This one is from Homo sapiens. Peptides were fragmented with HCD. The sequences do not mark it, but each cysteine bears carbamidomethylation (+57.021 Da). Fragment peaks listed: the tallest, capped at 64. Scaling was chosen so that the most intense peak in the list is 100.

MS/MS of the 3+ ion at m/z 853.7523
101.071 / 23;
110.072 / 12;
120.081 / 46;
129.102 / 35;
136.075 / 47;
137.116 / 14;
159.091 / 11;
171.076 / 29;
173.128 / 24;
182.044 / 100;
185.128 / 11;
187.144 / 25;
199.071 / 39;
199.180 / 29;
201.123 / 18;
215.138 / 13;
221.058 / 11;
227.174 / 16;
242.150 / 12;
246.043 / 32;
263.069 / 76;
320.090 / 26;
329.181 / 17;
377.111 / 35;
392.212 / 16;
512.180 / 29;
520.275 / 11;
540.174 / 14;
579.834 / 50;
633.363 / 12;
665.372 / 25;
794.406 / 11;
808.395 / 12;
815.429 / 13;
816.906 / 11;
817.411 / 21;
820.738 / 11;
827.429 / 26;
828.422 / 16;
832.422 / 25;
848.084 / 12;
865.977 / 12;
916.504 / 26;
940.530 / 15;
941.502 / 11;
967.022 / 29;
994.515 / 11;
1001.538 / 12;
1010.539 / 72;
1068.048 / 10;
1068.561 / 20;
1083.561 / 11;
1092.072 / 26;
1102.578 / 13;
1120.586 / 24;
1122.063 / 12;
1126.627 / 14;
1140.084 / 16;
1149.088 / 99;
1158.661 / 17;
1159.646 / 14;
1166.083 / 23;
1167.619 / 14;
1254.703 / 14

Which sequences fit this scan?
DM(+15.99)GGYSTTTDFIKSVIGHLQTKGS (0.99)

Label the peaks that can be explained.
1149.09: y22(2+)
263.07: b2
1010.54: y19(2+)
136.08: immonium Y
120.08: immonium F
199.07: b2-64
377.11: b4
512.18: a5
967.02: y18(2+)
1092.07: y20(2+)
916.50: y17(2+)
827.43: y8
320.09: b3
832.42: precursor-64(3+)
1120.59: y21(2+)
101.07: immonium Q
392.21: y4
1140.08: y22-18(2+)
940.53: y9
1126.63: y11
540.17: b5
1254.70: y12
242.15: LQ internal
633.36: y6
848.08: precursor-17(3+)
865.98: y16(2+)
1001.54: y19-18(2+)
110.07: immonium H
520.28: y5
1083.56: y20-17(2+)

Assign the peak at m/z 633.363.
At m/z 633.363: y6, corresponding to the last 6 residues (LQTKGS), charge 1+.

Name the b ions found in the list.
b2, b3, b4 and b5.

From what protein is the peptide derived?
Isocitrate dehydrogenase [NAD] subunit beta, mitochondrial (IDH3B, O43837), residues 362 to 385.

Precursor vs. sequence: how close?
The computed m/z is 853.7514; the error is therefore +1.1 ppm.